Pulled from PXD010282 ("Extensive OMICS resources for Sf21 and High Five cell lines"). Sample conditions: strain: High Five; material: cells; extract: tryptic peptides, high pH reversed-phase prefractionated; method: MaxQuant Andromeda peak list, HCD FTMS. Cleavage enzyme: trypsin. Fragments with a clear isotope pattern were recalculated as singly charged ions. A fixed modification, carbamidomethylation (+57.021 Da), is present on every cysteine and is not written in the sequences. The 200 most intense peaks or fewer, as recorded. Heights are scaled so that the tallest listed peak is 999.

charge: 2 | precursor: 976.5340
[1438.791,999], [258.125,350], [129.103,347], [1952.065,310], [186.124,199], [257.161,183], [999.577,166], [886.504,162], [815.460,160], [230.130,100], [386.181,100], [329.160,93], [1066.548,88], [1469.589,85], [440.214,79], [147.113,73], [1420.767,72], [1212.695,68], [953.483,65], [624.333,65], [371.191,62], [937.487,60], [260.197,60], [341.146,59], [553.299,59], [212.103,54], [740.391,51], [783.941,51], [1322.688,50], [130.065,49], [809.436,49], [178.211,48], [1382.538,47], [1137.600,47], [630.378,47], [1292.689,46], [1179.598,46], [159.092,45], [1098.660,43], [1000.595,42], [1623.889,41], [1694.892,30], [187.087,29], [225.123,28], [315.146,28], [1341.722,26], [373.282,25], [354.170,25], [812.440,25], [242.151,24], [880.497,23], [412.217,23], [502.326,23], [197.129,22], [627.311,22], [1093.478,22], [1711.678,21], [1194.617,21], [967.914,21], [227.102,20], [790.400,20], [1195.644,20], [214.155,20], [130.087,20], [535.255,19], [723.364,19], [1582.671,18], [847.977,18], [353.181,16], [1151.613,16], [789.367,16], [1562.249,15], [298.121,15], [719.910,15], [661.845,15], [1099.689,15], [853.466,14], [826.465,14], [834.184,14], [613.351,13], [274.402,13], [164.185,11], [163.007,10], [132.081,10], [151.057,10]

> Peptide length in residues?
18 residues long.

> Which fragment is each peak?
y1 (147.113) | y2 (260.197) | y3 (373.282) | y4 (502.326) | y5 (630.378) | y7 (815.460) | y8 (886.504) | y9 (999.577) | y10 (1098.660) | y11 (1212.695) | y12 (1341.722) | y13 (1438.791) | y13^2 (719.910) | y14^2 (783.941) | y15 (1623.889) | y15^2 (812.440) | y16^2 (847.977) | b2 (258.125) | b3 (329.160) | b4 (386.181) | b9 (953.483) | b10 (1066.548) | b11 (1137.600) | b12 (1194.617) | b13 (1322.688) | b13^2 (661.845) | b15^2 (790.400) | y1-H2O (129.103) | y1-NH3 (130.087) | y5-NH3 (613.351) | y11-NH3 (1195.644) | y13-H2O (1420.767) | a2 (230.130) | precursor (1952.065) | int GK (186.124) | int PE (227.102) | int LAG (242.151) | int AGK (257.161) | int WAG (315.146) | int PEN (341.146) | int QEL-H2O (353.181) | int QEL (371.191) | int GKPE (412.217) | int PENV (440.214) | int PENVL (553.299) | int PENVLA (624.333) | imm. W (159.092)

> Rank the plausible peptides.
AWAGKPENVLAGQQELIK [almost certain]

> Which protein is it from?
Fructose-bisphosphate aldolase (LOC118274664, A0A9R0DU87, Spodoptera frugiperda), residues 341 to 358 (other genes whose proteins hold it: 2).

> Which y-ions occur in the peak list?
y1, y2, y3, y4, y5, y7, y8, y9, y10, y11, y12, y13, y14, y15 and y16.

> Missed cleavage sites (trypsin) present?
No.